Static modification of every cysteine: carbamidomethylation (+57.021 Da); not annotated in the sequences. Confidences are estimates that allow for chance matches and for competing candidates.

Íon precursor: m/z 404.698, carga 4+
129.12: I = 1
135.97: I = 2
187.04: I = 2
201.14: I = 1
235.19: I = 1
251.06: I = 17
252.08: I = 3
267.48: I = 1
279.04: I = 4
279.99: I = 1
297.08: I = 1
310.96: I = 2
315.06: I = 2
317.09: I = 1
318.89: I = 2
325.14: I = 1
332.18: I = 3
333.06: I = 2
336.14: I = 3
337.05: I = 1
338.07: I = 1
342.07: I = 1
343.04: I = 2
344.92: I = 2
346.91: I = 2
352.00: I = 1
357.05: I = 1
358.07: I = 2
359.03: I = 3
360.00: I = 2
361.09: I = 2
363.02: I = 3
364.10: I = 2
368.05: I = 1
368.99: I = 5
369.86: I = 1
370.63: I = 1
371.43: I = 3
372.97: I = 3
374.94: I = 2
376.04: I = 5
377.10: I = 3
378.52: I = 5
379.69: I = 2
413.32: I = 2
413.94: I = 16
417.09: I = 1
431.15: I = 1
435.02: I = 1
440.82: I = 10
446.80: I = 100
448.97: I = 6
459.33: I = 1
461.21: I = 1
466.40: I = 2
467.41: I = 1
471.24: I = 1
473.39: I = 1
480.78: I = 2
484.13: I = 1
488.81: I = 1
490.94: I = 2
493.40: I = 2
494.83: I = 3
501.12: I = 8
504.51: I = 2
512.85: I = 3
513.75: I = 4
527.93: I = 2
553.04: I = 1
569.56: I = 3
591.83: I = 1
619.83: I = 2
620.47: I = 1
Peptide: DYVTIKPKHCMSH
Posterior probability: 99%
Intensity explained: 52% | Source protein: Homoaconitase, mitochondrial (lys2, Q9UT74) | Protein positions: 85-97 | Taxon: Schizosaccharomyces pombe | Precursor neutral mass: 1614.763 Da
Identified fragments:
251.06: a2
279.04: b2
413.94: y10^3
446.80: y11^3
448.97: y7^2
512.85: y8^2
569.56: y9^2
619.83: y10^2

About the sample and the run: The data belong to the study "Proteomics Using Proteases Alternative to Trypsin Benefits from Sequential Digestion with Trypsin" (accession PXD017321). The sample material stems from Schizosaccharomyces pombe OY26. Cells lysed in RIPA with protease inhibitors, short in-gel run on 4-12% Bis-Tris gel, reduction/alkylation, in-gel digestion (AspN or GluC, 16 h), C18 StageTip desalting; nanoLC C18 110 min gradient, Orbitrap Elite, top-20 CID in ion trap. Recorded for this sample: strain: oy26; material: whole cell lysate; extract: in-gel digest with AspN. Proteins were cut into peptides with Asp-N. Mass spectrometer LTQ Orbitrap Elite, fragmentation CID. The fragment scans are low resolution (about ±0.5 m/z).